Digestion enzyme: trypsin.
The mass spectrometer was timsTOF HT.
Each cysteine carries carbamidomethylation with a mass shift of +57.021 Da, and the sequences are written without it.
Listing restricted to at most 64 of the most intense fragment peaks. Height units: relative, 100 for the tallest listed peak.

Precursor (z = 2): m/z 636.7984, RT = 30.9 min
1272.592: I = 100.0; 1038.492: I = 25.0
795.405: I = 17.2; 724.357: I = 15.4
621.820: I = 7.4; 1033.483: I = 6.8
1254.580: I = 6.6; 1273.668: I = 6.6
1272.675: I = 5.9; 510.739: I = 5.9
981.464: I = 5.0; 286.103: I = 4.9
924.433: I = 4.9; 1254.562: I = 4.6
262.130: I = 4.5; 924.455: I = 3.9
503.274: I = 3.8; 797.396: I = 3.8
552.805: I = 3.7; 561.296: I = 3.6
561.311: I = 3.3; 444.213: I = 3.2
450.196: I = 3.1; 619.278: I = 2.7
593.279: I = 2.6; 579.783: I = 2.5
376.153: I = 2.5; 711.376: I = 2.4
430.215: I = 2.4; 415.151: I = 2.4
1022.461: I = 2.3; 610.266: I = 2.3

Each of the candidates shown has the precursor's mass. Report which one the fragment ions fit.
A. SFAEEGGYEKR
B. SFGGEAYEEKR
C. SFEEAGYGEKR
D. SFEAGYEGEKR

B
Counting the matched b and y ions gives 2 for A, 7 for B, 2 for C and 2 for D.

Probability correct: 0.99
What each peak is:
| m/z | ion |
|---|---|
| 510.739 | y9-H2O++ |
| 561.296 | y4 |
| 593.279 | y10++ |
| 724.357 | y5 |
| 795.405 | y6 |
| 924.433 | y7 |
| 981.464 | y8 |
| 1038.492 | y9 |